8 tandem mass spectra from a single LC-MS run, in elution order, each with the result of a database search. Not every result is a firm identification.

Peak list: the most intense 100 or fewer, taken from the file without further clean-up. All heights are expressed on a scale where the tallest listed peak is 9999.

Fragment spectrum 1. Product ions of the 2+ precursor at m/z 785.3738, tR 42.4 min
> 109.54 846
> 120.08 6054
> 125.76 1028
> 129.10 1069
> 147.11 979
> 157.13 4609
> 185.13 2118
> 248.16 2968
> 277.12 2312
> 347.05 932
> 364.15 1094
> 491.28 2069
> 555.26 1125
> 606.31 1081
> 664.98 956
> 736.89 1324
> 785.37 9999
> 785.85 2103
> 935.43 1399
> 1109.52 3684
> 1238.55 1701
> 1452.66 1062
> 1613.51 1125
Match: ALFESSTNNN(+0.98)KDTK - 90%
Assigned peaks: [(120.08, "Imm-F"), (129.10, "y1-H2O"), (147.11, "y1"), (157.13, "a2"), (185.13, "b2"), (248.16, "y2"), (364.15, "int. FES"), (491.28, "y4"), (555.26, "y10++"), (606.31, "y5"), (785.37, "precursor++"), (935.43, "y8"), (1109.52, "y10"), (1238.55, "y11")]

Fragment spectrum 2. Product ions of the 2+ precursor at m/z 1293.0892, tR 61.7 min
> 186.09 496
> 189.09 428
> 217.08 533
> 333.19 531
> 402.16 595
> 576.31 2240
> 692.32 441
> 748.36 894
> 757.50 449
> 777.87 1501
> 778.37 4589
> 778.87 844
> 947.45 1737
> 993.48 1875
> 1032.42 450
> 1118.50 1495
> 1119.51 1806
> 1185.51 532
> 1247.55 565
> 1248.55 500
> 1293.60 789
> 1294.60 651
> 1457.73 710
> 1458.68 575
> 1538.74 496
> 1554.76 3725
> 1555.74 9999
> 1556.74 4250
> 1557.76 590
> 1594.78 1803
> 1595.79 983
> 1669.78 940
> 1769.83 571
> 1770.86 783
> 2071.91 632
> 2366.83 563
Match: SEGQLNGETNPPIEGN(+0.98)QAGDTAASAR - 80%; else none of these - 20%
Assigned peaks: [(186.09, "int. GQ"), (189.09, "a2"), (217.08, "b2"), (333.19, "y3"), (402.16, "b4"), (576.31, "y6"), (748.36, "y8"), (778.37, "y16++"), (778.87, "y16++ isotope"), (947.45, "y10"), (1119.51, "y12"), (1458.68, "y15"), (1555.74, "y16"), (1556.74, "y16 isotope"), (1669.78, "y17"), (1770.86, "y18")]

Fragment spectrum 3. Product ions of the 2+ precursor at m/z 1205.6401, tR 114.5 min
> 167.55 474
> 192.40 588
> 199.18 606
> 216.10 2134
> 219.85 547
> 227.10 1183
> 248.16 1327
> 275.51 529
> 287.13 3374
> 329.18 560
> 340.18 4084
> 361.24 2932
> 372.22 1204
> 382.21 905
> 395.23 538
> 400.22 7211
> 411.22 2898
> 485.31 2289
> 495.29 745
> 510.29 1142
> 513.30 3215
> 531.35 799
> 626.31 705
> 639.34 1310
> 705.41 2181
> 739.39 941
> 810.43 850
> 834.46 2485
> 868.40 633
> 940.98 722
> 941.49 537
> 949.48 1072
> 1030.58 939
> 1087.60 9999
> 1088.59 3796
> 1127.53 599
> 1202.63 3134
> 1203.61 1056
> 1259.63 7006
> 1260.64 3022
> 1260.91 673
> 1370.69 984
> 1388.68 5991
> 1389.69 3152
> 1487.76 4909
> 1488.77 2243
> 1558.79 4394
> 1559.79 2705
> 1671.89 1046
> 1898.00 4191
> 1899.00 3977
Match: IITGGAPELAVEGN(+0.98)GPVESSAVLTK - 99%
Assigned peaks: [(199.18, "a2"), (216.10, "int. TGG"), (227.10, "int. PE"), (248.16, "y2"), (287.13, "int. TGGA"), (329.18, "int. ITGG"), (340.18, "int. PEL"), (361.24, "y3"), (411.22, "int. APEL"), (485.31, "a6"), (495.29, "b6-H2O"), (510.29, "int. PELAV"), (513.30, "b6"), (531.35, "y5"), (639.34, "int. PELAVE"), (705.41, "y7"), (739.39, "b8"), (834.46, "y8"), (940.98, "y19-NH3++"), (949.48, "y19++"), (1030.58, "y10"), (1087.60, "y11"), (1088.59, "y11 isotope"), (1202.63, "y12"), (1259.63, "y13"), (1260.64, "y13 isotope"), (1370.69, "y14-H2O"), (1388.68, "y14"), (1389.69, "y14 isotope"), (1487.76, "y15"), (1488.77, "y15 isotope"), (1558.79, "y16"), (1559.79, "y16 isotope"), (1671.89, "y17"), (1898.00, "y19"), (1899.00, "y19 isotope")]

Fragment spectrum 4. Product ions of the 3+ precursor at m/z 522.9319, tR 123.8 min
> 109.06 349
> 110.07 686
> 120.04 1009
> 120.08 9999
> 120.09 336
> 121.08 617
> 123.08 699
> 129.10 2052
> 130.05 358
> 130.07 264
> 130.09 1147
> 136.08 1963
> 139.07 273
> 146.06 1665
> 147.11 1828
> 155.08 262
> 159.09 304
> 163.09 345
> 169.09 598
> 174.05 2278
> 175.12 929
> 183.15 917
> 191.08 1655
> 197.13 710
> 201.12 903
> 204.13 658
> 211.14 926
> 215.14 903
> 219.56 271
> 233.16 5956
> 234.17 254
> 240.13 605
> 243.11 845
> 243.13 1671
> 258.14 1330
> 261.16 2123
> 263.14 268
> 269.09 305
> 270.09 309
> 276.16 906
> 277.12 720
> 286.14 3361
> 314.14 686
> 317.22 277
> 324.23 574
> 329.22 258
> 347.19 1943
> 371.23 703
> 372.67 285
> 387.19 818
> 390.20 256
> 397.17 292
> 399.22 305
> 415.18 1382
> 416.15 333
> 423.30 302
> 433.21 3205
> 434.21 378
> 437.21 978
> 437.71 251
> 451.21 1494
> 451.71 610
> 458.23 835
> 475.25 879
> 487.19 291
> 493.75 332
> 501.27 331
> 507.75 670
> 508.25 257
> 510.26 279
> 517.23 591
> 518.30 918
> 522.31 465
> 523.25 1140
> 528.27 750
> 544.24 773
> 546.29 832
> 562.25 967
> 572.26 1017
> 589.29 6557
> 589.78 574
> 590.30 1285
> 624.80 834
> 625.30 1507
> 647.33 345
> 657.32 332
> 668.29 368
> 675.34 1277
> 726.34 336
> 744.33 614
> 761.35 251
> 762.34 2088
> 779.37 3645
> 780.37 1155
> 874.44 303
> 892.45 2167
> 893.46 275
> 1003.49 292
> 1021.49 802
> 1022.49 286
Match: FLGDIEIW(+3.99)NQAEK - 90%
Assigned peaks: [(120.08, "Imm-F"), (121.08, "Imm-F isotope"), (129.10, "y1-H2O"), (130.09, "y1-NH3"), (147.11, "y1"), (159.09, "Imm-W"), (215.14, "int. IE-CO"), (233.16, "a2"), (234.17, "a2 isotope"), (243.11, "int. NQ"), (243.13, "int. IE"), (258.14, "y2-H2O"), (261.16, "b2"), (276.16, "y2"), (286.14, "int. LGD"), (314.14, "int. NQA"), (347.19, "y3"), (399.22, "int. LGDI"), (415.18, "int. GDIE"), (433.21, "b4"), (434.21, "b4 isotope"), (458.23, "y4-NH3"), (475.25, "y4"), (518.30, "a5"), (546.29, "b5"), (572.26, "y5-NH3"), (589.29, "y5"), (590.30, "y5 isotope"), (625.30, "y10++"), (647.33, "a6"), (657.32, "b6-H2O"), (675.34, "b6"), (761.35, "y6-H2O"), (762.34, "y6-NH3"), (779.37, "y6"), (780.37, "y6 isotope"), (874.44, "y7-H2O"), (892.45, "y7"), (893.46, "y7 isotope"), (1003.49, "y8-H2O"), (1021.49, "y8"), (1022.49, "y8 isotope")]

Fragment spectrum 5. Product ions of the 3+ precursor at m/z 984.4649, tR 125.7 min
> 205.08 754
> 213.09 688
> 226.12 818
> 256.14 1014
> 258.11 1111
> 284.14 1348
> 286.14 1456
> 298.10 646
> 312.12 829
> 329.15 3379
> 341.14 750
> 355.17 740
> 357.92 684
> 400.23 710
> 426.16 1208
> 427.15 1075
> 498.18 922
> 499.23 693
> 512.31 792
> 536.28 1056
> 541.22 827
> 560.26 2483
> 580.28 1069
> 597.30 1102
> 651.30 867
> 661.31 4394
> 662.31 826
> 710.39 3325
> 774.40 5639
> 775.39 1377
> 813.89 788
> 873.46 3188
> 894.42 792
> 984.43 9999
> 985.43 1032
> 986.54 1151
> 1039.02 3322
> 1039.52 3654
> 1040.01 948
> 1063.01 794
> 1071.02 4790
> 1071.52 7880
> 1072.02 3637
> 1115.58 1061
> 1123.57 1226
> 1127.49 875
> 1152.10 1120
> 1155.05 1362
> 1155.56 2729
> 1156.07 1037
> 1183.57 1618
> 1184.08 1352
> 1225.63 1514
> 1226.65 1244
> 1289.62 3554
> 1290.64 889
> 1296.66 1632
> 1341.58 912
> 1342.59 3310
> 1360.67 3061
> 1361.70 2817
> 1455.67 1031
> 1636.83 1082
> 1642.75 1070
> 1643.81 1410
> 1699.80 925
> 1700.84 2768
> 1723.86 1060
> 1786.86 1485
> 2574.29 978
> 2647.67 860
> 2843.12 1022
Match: AQEADAGPAPWASGPNAAC(+71.04)ELVLTTM(+15.99)HR - 70%; else none of these - 30%
Assigned peaks: [(226.12, "int. AGP"), (258.11, "int. ADA"), (312.12, "b3-NH3"), (329.15, "b3"), (341.14, "int. DAGP"), (355.17, "int. APW"), (498.18, "b5-NH3"), (499.23, "int. PWASG"), (560.26, "y4"), (661.31, "y5"), (662.31, "y5 isotope"), (710.39, "y6-CH4SO"), (774.40, "y6"), (775.39, "y6 isotope"), (873.46, "y7"), (986.54, "y8"), (1039.02, "y19-CH4SO++"), (1039.52, "y19-CH4SO++ isotope"), (1040.01, "y19-CH4SO++ 2nd isotope"), (1071.02, "y19++"), (1071.52, "y19++ isotope"), (1072.02, "y19++ 2nd isotope"), (1115.58, "y9"), (1155.05, "y21++"), (1155.56, "y21++ isotope"), (1156.07, "y21++ 2nd isotope"), (1183.57, "y22++"), (1225.63, "y10-CH4SO"), (1289.62, "y10"), (1296.66, "y11-CH4SO"), (1360.67, "y11"), (1699.80, "y15"), (1786.86, "y16")]

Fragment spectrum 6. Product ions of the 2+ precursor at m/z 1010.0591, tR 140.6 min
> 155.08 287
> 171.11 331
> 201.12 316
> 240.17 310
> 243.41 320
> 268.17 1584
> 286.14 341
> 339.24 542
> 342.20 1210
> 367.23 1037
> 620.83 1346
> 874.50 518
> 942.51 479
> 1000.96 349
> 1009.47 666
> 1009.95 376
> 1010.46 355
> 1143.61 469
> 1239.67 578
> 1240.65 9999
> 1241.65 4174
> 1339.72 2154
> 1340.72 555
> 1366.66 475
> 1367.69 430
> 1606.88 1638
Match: LLDAPGIVPGPN(+0.98)SEVGTILR - 85%; else none of these - 15%
Assigned peaks: [(155.08, "int. PG"), (171.11, "int. GI"), (268.17, "int. PGI"), (286.14, "int. EVG"), (342.20, "b3"), (367.23, "int. PGIV"), (620.83, "y12++"), (874.50, "y8"), (1240.65, "y12"), (1241.65, "y12 isotope"), (1339.72, "y13"), (1340.72, "y13 isotope"), (1606.88, "y16")]

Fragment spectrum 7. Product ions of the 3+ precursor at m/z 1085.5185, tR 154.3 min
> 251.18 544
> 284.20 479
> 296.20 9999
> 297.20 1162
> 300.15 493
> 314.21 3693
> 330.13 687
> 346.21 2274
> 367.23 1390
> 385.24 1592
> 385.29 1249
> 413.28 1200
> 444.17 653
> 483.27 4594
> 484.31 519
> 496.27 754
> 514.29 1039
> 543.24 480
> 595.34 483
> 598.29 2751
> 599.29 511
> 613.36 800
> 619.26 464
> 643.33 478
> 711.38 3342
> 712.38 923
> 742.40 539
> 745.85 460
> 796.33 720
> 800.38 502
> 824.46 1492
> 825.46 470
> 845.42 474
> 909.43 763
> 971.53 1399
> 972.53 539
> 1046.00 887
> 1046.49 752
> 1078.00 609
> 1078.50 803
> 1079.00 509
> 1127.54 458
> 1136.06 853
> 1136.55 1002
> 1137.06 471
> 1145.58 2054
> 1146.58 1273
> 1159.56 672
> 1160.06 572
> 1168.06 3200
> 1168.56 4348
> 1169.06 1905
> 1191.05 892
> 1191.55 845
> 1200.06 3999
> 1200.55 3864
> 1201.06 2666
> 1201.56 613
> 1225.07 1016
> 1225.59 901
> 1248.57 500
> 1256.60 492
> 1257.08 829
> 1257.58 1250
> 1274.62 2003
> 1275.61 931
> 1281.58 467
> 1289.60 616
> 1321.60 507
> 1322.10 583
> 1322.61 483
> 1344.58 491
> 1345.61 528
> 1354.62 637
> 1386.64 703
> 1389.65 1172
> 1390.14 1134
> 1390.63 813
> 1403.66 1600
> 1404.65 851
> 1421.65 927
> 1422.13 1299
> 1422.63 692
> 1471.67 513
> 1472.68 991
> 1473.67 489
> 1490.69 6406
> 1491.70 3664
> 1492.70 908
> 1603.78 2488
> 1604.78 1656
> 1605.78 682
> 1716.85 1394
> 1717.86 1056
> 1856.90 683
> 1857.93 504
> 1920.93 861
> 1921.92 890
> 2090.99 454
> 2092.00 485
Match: VTLVAEENPFSM(+15.99)SMLLSEEC(+57.02)FILDHGAAK - 70%; else none of these - 30%
Assigned peaks: [(284.20, "int. LVA"), (296.20, "b3-H2O"), (297.20, "b3-H2O isotope"), (300.15, "int. VAE"), (314.21, "b3"), (330.13, "int. AEE"), (346.21, "y4"), (413.28, "b4"), (444.17, "int. AEEN"), (483.27, "y5"), (484.31, "b5"), (595.34, "b6-H2O"), (598.29, "y6"), (599.29, "y6 isotope"), (613.36, "b6"), (711.38, "y7"), (712.38, "y7 isotope"), (742.40, "b7"), (824.46, "y8"), (825.46, "y8 isotope"), (971.53, "y9"), (972.53, "y9 isotope"), (1046.00, "y19-CH4SO++"), (1046.49, "y19-CH4SO++ isotope"), (1078.00, "y19++"), (1078.50, "y19++ isotope"), (1079.00, "y19++ 2nd isotope"), (1168.06, "y21-CH4SO++"), (1168.56, "y21-CH4SO++ isotope"), (1169.06, "y21-CH4SO++ 2nd isotope"), (1191.05, "y21-H2O++"), (1191.55, "y21-H2O++ isotope"), (1200.06, "y21++"), (1200.55, "y21++ isotope"), (1201.06, "y21++ 2nd isotope"), (1201.56, "y21++ 3rd isotope"), (1225.07, "y22-CH4SO++"), (1225.59, "y22-CH4SO++ isotope"), (1248.57, "y22-NH3++"), (1257.08, "y22++"), (1257.58, "y22++ isotope"), (1289.60, "y23-CH4SO++"), (1321.60, "y23++"), (1322.10, "y23++ isotope"), (1322.61, "y23++ 2nd isotope"), (1389.65, "y12"), (1403.66, "b13-H2O"), (1404.65, "b13-H2O isotope"), (1421.65, "b13"), (1920.93, "y17"), (1921.92, "y17 isotope"), (2090.99, "y19-CH4SO"), (2092.00, "y19-CH4SO isotope")]

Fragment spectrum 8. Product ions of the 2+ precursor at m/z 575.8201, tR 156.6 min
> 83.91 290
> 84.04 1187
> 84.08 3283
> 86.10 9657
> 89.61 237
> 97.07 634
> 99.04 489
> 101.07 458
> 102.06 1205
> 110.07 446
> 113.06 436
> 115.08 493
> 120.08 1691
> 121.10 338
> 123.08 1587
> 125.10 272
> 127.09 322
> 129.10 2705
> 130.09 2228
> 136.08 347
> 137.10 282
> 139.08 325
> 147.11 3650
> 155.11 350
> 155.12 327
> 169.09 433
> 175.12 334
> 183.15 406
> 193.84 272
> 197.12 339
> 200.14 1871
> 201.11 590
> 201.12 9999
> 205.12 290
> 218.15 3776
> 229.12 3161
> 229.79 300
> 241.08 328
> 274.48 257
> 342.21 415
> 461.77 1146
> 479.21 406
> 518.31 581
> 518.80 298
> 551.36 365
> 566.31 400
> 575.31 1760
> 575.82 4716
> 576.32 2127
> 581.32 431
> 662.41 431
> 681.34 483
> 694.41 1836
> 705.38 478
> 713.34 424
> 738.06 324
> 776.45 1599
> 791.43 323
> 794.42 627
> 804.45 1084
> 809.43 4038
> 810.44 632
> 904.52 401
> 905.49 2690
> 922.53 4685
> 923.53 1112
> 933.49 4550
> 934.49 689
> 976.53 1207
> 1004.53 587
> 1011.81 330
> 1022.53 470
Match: DLLDLLVEAK, carrying a sodium ion in place of a proton (+21.982 Da) at an undetermined site - 90%
Assigned peaks: [(84.04, "Imm-E-H2O"), (84.08, "Imm-K-NH3"), (86.10, "Imm-L/I"), (102.06, "Imm-E"), (129.10, "y1-H2O"), (130.09, "y1-NH3"), (147.11, "y1"), (200.14, "y2-H2O"), (201.12, "a2"), (218.15, "y2"), (229.12, "b2"), (342.21, "b3"), (461.77, "y8++"), (479.21, "b4"), (518.31, "y9++"), (575.82, "precursor++"), (576.32, "precursor++ isotope"), (705.38, "b6"), (776.45, "a7"), (791.43, "y7-H2O"), (804.45, "b7"), (809.43, "y7"), (810.44, "y7 isotope"), (904.52, "y8-H2O"), (905.49, "y8-NH3"), (922.53, "y8"), (923.53, "y8 isotope"), (933.49, "b8"), (934.49, "b8 isotope"), (976.53, "a9"), (1004.53, "b9")]

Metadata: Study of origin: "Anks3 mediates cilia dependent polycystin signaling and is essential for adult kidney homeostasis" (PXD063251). Sample species: Mus musculus. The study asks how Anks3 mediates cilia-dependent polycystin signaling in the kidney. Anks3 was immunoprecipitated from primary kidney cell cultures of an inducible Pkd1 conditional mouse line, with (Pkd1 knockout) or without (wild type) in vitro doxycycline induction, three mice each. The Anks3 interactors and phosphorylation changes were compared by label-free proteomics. Experimental condition: strain: Pkd1 flox/flox; Pax8rtTA; TetOCre; material: primary kidney cell culture; extract: anti-Anks3 immunoprecipitate, 75 kDa gel band. The proteins were cleaved with trypsin. The instrument was Q Exactive Plus.